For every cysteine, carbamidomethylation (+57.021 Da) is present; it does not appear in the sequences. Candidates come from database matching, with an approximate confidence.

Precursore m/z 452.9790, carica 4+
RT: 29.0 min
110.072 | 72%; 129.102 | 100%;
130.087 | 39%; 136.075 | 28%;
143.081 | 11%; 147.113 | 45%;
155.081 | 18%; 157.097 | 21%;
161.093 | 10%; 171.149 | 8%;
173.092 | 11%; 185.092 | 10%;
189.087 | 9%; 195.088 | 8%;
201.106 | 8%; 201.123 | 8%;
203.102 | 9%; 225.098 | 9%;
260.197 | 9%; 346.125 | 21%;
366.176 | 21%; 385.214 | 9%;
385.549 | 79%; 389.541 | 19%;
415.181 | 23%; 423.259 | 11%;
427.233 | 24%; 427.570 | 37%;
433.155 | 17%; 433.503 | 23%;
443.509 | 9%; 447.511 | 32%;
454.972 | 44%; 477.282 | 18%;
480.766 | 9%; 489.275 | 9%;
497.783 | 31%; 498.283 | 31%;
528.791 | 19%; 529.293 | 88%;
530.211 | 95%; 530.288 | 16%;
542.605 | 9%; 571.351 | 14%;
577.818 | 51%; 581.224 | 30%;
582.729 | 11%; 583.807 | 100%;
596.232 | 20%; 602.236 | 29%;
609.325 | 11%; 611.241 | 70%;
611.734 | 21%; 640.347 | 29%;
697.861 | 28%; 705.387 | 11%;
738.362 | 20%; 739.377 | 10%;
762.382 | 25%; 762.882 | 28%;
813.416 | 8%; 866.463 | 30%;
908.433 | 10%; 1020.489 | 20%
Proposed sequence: PSTEDLGDKKEGEYIK - 99%
Elemental formula: C78H125N19O30 | Monoisotopic mass: 1807.8840 Da | Mass error: +1.6 ppm | Intensity explained: 49% | Backbone bonds with an ion: 12 of 15 | Protein match: Small ubiquitin-related modifier 1 (SUMO1, P63165) | Protein's organism: Homo sapiens | Observed mass: 1807.887 Da | Order not fixed by the main ion series: P1-S2, G7-D8, G12-E13
Peak labels:
| m/z | ion |
|---|---|
| 583.81 | y10^2 |
| 129.10 | y1-H2O |
| 530.21 | b5 |
| 147.11 | y1 |
| 130.09 | y1-NH3 |
| 427.57 | y11^3 13C |
| 498.28 | y8^2 13C |
| 497.78 | y8^2 |
| 866.46 | y7 |
| 640.35 | y11^2 |
| 697.86 | y12^2 |
| 136.08 | Imm-Y |
| 762.88 | y13^2 13C |
| 762.38 | y13^2 |
| 427.23 | y11^3 |
| 415.18 | b4 |
| 346.13 | int TED |
| 157.10 | a2 |
| 738.36 | y6 |
| 389.54 | y10^3 |
| 433.16 | int STED |
| 423.26 | y3 |
| 609.33 | y5 |
| 185.09 | b2 |
| 489.28 | y8-NH3^2 |
| 260.20 | y2 |

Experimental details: organism=Homo sapiens. Proteins were cut into peptides with trypsin. How were the ions fragmented? By HCD.